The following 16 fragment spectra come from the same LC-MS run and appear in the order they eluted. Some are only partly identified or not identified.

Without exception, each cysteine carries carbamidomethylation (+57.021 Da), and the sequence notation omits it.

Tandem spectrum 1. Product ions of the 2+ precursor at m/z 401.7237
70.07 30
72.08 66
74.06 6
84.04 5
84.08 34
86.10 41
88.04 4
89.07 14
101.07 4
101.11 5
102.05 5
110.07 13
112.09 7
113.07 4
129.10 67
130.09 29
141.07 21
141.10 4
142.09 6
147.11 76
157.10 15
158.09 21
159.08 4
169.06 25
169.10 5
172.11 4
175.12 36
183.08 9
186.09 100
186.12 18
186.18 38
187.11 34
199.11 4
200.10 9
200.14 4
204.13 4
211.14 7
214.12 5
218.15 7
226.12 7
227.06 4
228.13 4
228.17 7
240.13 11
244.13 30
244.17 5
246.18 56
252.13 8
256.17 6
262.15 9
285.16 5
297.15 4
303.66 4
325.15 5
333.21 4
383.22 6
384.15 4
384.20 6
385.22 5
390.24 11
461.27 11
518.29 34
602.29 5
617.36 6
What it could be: unknown

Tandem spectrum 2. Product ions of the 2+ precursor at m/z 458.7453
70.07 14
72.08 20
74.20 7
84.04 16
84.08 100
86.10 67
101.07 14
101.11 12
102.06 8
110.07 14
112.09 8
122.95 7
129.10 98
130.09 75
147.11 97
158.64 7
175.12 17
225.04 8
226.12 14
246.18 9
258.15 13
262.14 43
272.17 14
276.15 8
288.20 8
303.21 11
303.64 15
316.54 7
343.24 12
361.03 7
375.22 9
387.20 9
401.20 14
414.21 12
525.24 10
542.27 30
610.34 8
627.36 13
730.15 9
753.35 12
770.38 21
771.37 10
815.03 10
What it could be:
  QREQLDK (confidence 0.55)
  anything else (confidence 0.45)
Matched peaks:
* 147.11 = y1
* 262.14 = y2
* 375.22 = y3
* 414.21 = b3
* 542.27 = b4
* 770.38 = b6
* 129.10 = y1-H2O
* 130.09 = y1-NH3
* 525.24 = b4-NH3
* 753.35 = b6-NH3
* 101.07 = a1
* 84.04 = imm. E-H2O
* 84.08 = imm. K-NH3
* 86.10 = imm. L/I
* 101.11 = imm. K
* 102.06 = imm. E
* 112.09 = imm. R-NH3

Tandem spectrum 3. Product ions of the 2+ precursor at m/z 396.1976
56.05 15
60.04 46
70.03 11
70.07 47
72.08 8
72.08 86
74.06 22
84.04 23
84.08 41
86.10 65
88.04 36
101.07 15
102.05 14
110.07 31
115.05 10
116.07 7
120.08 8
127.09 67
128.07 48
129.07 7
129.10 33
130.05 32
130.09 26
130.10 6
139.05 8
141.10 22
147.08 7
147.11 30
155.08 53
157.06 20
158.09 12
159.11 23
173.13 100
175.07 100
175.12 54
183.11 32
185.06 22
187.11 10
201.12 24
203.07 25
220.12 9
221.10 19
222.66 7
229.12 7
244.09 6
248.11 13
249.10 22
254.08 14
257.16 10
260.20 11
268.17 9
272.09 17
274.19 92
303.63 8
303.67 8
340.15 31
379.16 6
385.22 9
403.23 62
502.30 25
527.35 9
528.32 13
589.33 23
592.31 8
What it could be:
  DSSVEVR (confidence 0.90)
Error: -1.8 ppm; Protein: Eukaryotic translation initiation factor 3 subunit D (EIF3D, O15371); Location: 159-165; Protein's organism: Homo sapiens
Matched peaks:
* 175.12 = y1
* 274.19 = y2
* 403.23 = y3
* 502.30 = y4
* 589.33 = y5
* 203.07 = b2
* 158.09 = y1-NH3
* 257.16 = y2-NH3
* 385.22 = y3-H2O
* 185.06 = b2-H2O
* 272.09 = b3-H2O
* 88.04 = a1
* 175.07 = a2
* 60.04 = imm. S
* 72.08 = imm. V
* 84.04 = imm. E-H2O
* 102.05 = imm. E

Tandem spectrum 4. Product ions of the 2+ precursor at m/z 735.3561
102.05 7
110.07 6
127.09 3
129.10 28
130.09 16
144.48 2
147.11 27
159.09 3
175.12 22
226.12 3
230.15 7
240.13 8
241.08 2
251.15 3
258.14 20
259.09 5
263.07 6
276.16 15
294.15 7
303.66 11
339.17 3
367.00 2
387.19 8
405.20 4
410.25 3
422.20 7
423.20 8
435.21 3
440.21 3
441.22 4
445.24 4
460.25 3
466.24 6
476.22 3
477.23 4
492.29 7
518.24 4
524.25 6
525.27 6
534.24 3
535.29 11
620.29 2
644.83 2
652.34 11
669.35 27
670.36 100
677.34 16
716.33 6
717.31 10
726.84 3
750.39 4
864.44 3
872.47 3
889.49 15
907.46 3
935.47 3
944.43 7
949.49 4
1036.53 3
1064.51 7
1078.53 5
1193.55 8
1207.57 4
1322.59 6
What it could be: no reliable match

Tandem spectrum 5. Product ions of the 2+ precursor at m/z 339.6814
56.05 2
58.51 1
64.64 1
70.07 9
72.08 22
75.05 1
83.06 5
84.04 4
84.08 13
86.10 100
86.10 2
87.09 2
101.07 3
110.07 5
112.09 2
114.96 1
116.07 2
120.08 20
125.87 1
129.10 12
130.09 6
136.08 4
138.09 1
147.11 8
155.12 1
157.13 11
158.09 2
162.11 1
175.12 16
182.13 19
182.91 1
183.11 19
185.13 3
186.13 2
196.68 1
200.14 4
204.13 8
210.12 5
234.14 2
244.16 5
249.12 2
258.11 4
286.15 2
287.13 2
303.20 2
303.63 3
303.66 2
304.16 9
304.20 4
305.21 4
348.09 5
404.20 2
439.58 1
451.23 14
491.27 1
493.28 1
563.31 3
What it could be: unassigned

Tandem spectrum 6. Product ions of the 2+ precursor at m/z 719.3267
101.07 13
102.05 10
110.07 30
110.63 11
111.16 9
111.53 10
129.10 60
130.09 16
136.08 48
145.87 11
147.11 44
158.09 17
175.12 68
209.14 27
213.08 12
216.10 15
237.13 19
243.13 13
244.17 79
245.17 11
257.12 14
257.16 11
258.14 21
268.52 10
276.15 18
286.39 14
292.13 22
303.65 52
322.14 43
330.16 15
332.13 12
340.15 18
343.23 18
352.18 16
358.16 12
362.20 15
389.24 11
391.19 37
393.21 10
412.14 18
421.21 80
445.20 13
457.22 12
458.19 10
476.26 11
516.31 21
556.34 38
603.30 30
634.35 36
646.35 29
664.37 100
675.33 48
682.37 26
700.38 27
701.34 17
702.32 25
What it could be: no peptide assigned

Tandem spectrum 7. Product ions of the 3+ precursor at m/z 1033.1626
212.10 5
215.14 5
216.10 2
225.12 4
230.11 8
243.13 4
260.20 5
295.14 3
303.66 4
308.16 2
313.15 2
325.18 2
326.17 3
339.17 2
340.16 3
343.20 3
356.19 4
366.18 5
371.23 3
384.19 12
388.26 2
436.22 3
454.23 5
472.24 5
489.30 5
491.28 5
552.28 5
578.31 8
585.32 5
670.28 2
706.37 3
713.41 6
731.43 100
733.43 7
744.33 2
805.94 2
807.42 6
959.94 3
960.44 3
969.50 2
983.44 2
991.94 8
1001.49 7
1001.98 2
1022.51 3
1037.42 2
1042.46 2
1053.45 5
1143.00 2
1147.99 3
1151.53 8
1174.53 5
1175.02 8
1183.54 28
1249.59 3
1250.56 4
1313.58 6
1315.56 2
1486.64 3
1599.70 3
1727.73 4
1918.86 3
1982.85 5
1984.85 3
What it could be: no reliable match

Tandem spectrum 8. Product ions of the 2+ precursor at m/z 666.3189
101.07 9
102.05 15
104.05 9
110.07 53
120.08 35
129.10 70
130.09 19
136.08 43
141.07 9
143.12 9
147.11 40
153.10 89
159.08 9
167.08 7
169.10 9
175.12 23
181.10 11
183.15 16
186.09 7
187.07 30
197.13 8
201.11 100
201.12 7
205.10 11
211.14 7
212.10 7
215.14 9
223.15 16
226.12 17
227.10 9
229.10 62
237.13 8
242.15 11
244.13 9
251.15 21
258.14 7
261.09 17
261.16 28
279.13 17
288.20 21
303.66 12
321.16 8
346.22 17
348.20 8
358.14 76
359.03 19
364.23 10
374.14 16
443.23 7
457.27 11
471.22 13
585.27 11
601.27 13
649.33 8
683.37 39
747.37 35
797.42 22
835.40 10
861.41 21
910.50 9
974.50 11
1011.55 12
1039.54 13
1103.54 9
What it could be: unidentified

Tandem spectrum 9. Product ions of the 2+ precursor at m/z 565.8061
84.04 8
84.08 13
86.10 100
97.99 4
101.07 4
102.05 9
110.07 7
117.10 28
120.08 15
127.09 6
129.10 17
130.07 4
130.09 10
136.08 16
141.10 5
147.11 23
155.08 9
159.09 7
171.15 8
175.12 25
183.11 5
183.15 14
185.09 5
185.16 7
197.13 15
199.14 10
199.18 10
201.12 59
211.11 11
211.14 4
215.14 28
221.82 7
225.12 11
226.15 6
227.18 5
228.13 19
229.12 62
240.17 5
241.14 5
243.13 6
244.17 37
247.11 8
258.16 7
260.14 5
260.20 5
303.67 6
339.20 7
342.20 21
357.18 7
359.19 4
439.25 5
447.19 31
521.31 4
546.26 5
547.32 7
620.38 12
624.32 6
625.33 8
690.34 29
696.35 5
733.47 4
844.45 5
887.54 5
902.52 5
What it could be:
  DILVPSFDPK (confidence 0.90)
Error: -3.8 ppm; Protein: Alpha-1,6-mannosylglycoprotein 6-beta-N-acetylglucosaminyltransferase A (MGAT5, Q09328); Location: 689-698; Protein's organism: Homo sapiens
Matched peaks:
* 147.11 = y1
* 244.17 = y2
* 359.19 = y3
* 690.34 = y6
* 229.12 = b2
* 342.20 = b3
* 129.10 = y1-H2O
* 130.09 = y1-NH3
* 226.15 = y2-H2O
* 211.11 = b2-H2O
* 201.12 = a2
* 185.09 = internal PS
* 197.13 = internal VP
* 199.18 = internal IL-CO
* 227.18 = internal IL
* 447.19 = internal PSFD
* 84.08 = imm. K-NH3
* 86.10 = imm. L/I
* 120.08 = imm. F

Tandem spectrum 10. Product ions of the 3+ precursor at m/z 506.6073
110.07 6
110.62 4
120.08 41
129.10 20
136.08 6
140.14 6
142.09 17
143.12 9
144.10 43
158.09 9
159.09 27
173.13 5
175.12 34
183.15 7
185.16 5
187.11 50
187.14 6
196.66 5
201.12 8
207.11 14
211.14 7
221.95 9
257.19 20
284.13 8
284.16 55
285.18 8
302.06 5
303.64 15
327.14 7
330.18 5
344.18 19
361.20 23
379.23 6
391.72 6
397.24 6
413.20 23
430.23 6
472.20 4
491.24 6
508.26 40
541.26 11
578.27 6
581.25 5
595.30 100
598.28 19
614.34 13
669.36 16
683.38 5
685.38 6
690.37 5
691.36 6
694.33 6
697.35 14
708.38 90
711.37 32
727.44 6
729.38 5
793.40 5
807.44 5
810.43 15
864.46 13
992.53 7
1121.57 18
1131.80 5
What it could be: no peptide assigned

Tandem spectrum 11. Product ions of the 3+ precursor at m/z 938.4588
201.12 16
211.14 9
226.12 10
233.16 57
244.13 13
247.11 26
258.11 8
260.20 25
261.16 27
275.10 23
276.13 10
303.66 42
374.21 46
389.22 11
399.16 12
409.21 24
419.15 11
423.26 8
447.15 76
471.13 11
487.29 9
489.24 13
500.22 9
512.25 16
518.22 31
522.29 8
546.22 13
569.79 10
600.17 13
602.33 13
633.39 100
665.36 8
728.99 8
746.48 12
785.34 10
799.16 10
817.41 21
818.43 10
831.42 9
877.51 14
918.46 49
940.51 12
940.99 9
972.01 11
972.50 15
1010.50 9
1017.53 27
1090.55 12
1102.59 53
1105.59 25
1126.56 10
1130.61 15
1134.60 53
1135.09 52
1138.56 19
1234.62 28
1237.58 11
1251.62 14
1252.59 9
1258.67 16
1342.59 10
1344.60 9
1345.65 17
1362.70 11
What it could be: none found

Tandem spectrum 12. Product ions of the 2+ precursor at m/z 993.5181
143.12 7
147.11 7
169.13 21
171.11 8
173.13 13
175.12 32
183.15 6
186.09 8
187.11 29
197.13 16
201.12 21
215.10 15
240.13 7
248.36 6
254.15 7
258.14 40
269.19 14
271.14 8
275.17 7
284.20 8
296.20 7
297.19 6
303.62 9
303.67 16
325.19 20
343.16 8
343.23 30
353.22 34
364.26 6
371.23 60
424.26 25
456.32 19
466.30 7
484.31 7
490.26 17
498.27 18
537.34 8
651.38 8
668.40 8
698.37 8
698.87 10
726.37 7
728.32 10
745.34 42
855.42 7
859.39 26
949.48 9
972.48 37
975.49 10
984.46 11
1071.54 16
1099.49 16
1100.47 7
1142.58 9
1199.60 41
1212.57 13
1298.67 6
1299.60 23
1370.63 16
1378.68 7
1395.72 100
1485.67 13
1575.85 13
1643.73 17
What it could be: no peptide assigned

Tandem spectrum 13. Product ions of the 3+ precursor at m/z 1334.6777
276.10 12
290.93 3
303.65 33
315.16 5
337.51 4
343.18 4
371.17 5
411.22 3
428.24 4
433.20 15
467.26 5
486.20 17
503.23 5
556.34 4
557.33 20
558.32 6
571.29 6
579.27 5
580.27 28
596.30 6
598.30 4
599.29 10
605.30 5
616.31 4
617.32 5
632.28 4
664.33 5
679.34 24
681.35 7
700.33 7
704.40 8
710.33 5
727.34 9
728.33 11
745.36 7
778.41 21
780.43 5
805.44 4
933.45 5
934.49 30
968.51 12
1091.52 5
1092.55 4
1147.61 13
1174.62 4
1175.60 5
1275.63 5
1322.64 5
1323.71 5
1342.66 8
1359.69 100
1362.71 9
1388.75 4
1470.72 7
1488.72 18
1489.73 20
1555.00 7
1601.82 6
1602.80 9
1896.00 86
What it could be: unidentified

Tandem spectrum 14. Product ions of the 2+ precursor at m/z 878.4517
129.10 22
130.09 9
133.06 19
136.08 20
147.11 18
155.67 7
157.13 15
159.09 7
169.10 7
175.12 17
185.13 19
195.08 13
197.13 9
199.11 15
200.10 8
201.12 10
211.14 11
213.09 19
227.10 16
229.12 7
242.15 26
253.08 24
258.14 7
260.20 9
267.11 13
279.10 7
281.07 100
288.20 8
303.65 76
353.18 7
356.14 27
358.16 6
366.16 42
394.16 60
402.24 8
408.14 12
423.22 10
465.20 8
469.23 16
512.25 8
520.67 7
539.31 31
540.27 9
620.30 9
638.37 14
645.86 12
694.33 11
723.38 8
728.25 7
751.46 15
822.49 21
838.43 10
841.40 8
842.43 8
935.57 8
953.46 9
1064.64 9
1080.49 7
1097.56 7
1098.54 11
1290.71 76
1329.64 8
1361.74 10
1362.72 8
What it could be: no confident match

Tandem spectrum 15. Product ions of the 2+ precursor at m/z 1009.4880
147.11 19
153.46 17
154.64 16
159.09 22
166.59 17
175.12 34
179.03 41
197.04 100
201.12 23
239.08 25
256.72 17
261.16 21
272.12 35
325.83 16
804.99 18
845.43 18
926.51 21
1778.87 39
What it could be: unknown

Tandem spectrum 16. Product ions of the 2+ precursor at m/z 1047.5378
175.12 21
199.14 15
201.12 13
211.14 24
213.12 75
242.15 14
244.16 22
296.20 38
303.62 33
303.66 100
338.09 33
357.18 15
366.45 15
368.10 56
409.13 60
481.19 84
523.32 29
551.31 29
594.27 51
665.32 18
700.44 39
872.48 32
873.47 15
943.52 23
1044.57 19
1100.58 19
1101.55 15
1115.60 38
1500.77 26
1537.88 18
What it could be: unassigned

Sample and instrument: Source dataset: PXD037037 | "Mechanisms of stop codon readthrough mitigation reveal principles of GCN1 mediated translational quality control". The study covers Caenorhabditis elegans and Homo sapiens. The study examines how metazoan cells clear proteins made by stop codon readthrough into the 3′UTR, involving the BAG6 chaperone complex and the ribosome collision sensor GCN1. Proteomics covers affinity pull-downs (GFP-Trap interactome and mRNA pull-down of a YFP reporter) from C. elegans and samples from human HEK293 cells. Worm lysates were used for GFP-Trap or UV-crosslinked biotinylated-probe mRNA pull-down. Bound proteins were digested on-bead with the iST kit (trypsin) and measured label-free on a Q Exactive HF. The protease used was trypsin. Precursors were fragmented using HCD; instrument: Q Exactive HF.